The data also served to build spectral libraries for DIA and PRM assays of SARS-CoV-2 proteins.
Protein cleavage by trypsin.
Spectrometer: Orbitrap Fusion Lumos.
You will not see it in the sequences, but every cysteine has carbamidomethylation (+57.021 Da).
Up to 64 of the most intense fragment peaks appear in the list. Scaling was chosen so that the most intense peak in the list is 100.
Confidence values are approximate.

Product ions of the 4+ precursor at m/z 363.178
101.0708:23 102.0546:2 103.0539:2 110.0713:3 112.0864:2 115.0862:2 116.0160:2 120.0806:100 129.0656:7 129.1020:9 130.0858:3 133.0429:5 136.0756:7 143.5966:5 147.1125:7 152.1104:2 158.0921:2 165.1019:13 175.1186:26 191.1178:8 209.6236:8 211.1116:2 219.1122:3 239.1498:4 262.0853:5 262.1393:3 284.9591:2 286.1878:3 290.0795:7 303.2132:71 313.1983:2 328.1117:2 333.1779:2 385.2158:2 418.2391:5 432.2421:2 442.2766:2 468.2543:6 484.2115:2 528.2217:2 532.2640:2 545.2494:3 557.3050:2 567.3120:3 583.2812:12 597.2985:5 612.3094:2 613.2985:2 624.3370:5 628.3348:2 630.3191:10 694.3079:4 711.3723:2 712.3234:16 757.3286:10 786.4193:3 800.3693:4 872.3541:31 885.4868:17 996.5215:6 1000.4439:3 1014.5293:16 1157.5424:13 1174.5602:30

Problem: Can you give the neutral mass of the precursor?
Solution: The calculation (m/z − 1.00728) × 4 returns 1448.683 Da.

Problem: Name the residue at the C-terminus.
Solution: R, that is, arginine.

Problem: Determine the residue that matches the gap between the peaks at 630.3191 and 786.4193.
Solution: Spacing 156.1002 -> arginine (R), residue mass 156.1011.

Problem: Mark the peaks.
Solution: 120.08 is Imm-F, 303.21 is y(2), 1174.56 is y(9), 175.12 is y(1), 101.07 is a(2), 885.49 is y(7), 1014.53 is y(8), 1157.54 is y(9)-17, 630.32 is y(5), 209.62 is y(3)^2+, 191.12 is AF-28 internal, 129.07 is b(2), 290.08 is CE internal, 468.25 is VRPD internal, 996.52 is y(8)-18, 143.60 is y(2)-17^2+, 133.04 is Imm-C(cam), 418.24 is y(3), 262.09 is CE-28 internal, 286.19 is y(2)-17, 786.42 is y(6), 545.25 is CEVR internal, 219.11 is AF internal, 612.31 is y(5)-18, 102.05 is Imm-E, 385.22 is EVR internal, 112.09 is Imm-R-17, 484.21 is RPDD internal, 613.30 is y(5)-17, 158.09 is y(1)-17, 152.11 is y(2)^2+, 328.11 is PDD internal

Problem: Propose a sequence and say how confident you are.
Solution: GAFCEVRPDDKR (confidence 99%)

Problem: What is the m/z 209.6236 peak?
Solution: m/z 209.6236 is due to y(3)^2+, that is, the last 3 residues (DKR), charge 2+.

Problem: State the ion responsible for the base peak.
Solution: The ion Imm-F accounts for m/z 120.0806: the immonium ion of phenylalanine.